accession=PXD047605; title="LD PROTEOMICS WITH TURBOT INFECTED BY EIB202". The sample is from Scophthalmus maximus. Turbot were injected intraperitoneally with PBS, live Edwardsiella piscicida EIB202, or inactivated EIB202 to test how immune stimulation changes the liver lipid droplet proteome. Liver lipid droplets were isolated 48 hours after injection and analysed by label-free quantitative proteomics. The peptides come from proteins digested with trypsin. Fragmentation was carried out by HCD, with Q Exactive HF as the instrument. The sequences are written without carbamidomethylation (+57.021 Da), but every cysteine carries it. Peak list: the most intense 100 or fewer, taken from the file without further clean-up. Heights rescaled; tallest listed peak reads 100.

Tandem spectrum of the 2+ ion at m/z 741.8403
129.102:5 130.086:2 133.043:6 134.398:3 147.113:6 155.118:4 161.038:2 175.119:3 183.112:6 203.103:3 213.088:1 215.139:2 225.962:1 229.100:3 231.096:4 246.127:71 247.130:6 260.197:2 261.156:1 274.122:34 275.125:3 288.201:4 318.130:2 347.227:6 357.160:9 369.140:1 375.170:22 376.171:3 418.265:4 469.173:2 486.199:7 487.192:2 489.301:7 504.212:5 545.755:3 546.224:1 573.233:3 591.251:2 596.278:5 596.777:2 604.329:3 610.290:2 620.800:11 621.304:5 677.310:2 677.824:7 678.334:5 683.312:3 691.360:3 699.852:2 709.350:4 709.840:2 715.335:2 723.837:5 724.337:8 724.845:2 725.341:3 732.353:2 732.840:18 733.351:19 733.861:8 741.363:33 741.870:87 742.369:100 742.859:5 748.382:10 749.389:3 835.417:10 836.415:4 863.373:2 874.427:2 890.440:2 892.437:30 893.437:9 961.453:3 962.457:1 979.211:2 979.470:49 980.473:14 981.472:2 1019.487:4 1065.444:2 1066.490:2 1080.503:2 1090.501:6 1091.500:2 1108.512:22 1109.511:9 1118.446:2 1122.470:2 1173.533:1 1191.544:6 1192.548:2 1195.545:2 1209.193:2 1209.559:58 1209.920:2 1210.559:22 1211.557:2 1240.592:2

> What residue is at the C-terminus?
It is lysine (K).

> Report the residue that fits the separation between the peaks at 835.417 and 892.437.
Spacing 57.020 -> glycine (G), residue mass 57.021.

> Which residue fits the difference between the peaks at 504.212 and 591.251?
Observed 87.039, residue mass 87.032, matched to serine (S).

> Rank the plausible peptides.
CLTESGSGSDAASIK
How sure: 99%

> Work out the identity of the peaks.
129.10 is y1-H2O, 130.09 is y1-NH3, 133.04 is a1, 147.11 is y1, 203.10 is int. TE-CO, 213.09 is int. TE-H2O, 215.14 is int. LT, 231.10 is int. TE, 246.13 is a2, 247.13 is a2 isotope, 260.20 is y2, 274.12 is b2, 275.13 is b2 isotope, 318.13 is int. TES, 347.23 is y3, 357.16 is b3-H2O, 375.17 is b3, 376.17 is b3 isotope, 418.27 is y4, 486.20 is b4-H2O, 489.30 is y5, 504.21 is b4, 545.76 is y12-H2O^2+, 573.23 is b5-H2O, 591.25 is b5, 596.28 is y13-H2O^2+, 596.78 is y13-H2O^2+ isotope, 604.33 is y6, 691.36 is y7, 732.84 is parent-H2O^2+, 748.38 is y8, 749.39 is y8 isotope, 835.42 is y9, 836.42 is y9 isotope, 874.43 is y10-H2O, 892.44 is y10, 893.44 is y10 isotope, 961.45 is y11-H2O, 962.46 is y11-H2O isotope, 979.47 is y11, 980.47 is y11 isotope, 981.47 is y11 2nd isotope, 1090.50 is y12-H2O, 1091.50 is y12-H2O isotope, 1108.51 is y12, 1109.51 is y12 isotope, 1118.45 is b12-H2O, 1191.54 is y13-H2O, 1192.55 is y13-H2O isotope, 1209.56 is y13, 1210.56 is y13 isotope, 1211.56 is y13 2nd isotope

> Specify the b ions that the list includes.
b2, b3, b4 and b5.

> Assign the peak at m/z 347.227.
The annotation at m/z 347.227 is y3, which stands for the last 3 residues (SIK), charge 1+.

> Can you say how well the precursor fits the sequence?
Using the theoretical m/z of 741.8407, one obtains an error of -0.5 ppm.